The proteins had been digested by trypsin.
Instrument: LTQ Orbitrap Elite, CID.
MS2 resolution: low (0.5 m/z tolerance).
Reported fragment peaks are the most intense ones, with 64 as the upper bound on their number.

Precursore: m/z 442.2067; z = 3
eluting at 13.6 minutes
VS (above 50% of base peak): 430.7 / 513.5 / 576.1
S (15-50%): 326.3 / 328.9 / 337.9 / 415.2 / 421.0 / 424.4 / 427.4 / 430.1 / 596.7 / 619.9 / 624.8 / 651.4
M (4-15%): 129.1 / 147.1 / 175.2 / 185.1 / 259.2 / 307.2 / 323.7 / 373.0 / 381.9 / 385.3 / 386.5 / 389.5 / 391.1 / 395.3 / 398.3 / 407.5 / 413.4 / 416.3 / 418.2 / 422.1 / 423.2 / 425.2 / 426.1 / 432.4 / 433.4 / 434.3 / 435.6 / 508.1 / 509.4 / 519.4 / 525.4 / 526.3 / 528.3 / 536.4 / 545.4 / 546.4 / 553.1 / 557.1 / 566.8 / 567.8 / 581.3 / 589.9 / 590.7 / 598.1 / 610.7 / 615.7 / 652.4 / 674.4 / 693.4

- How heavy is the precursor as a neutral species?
  1323.598 Da, found by subtracting 1.00728 from the m/z and multiplying the difference by 3.

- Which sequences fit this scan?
  #1 SSKELEDM[Oxidation]NQK (prob. 0.99)

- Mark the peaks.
  m/z 389.5: y3+ +NQK
m/z 536.4: y4+ +M[Oxidation]
m/z 651.4: y5+ +D
m/z 326.3: y5++
m/z 391.1: y6++ +E
m/z 576.1: y9++ +KEL
m/z 175.2: b2+ +SS
m/z 432.4: b4+ +KE
m/z 545.4: b5+ +L
m/z 674.4: b6+ +E
m/z 337.9: b6++
m/z 395.3: b7++ +D
m/z 589.9: b10++ +M[Oxidation]NQ
m/z 519.4: y4-NH3+
m/z 652.4: y5+ 13C

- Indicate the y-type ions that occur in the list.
  y3, y4, y5, y6 and y9.

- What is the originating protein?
  Troponin I, fast skeletal muscle (Tnni2, P13412), residues 89 to 99.

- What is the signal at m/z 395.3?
  The annotation at m/z 395.3 is b7++, which stands for the first 7 residues (SSKELED), charge 2+.

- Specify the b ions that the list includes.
  b2, b4, b5, b6, b7 and b10.